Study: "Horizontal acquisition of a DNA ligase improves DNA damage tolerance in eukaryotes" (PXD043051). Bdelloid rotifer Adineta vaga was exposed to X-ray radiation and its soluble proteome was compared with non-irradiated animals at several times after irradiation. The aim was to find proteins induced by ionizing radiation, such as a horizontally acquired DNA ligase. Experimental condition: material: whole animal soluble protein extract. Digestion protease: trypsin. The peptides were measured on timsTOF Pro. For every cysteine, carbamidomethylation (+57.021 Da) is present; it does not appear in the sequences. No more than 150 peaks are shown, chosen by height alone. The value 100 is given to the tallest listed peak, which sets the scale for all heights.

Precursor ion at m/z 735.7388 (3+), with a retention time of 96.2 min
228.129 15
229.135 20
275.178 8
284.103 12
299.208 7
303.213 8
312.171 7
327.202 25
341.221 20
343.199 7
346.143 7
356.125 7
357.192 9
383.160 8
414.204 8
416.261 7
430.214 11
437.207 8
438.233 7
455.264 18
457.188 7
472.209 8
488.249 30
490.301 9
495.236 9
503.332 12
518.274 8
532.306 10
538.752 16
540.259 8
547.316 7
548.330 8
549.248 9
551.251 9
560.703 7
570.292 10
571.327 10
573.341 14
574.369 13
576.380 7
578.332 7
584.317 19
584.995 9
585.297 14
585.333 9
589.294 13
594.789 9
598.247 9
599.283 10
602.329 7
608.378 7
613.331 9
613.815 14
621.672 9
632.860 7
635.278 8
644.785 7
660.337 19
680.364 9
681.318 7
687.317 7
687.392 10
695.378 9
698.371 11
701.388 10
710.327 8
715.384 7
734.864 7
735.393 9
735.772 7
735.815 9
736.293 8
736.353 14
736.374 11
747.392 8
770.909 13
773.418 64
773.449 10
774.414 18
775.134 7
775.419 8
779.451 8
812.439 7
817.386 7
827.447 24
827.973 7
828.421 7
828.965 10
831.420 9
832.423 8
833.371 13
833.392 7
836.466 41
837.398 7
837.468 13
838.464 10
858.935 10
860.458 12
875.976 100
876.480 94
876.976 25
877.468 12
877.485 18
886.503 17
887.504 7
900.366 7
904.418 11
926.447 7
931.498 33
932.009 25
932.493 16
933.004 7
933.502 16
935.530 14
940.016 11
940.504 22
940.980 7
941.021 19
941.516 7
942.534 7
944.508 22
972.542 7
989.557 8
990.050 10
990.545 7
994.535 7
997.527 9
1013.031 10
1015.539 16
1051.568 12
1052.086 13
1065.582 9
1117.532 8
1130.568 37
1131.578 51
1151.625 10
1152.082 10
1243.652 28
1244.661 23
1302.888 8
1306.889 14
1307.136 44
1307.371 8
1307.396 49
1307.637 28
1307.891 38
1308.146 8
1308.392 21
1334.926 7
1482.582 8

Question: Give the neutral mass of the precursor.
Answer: Using (m/z − 1.00728) × 3, the mass is 2204.195 Da.

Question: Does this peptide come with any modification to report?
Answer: None to report.

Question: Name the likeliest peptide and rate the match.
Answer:
1. NLVQPLNYLSQAFDVVTKR (very strong, 99%)

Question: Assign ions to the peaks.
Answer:
a3: 299.208
y2: 303.213
b3: 327.202
b4-NH3: 438.233
b4: 455.264
y4: 503.332
y9 2+: 532.306
y13 2+: 770.909
b7: 779.451
y14 2+: 827.447
y15 2+: 875.976
y15 2+ isotope: 876.480
y15 2+ 2nd isotope: 876.976
y15 2+ 3rd isotope: 877.485
y16-NH3 2+: 931.498
y8: 935.530
y16 2+: 940.016
y17 2+: 989.557
y17 2+ isotope: 990.050
y17 2+ 2nd isotope: 990.545

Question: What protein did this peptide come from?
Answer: Isopenicillin N synthase-like Fe(2+) 2OG dioxygenase domain-containing protein (EDS130_LOCUS26224, A0A814XJC5, Adineta ricciae), residues 109 to 127.

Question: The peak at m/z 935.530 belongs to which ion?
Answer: The peak at m/z 935.530 is assigned to y8, which represents the last 8 residues (AFDVVTKR), charge 1+.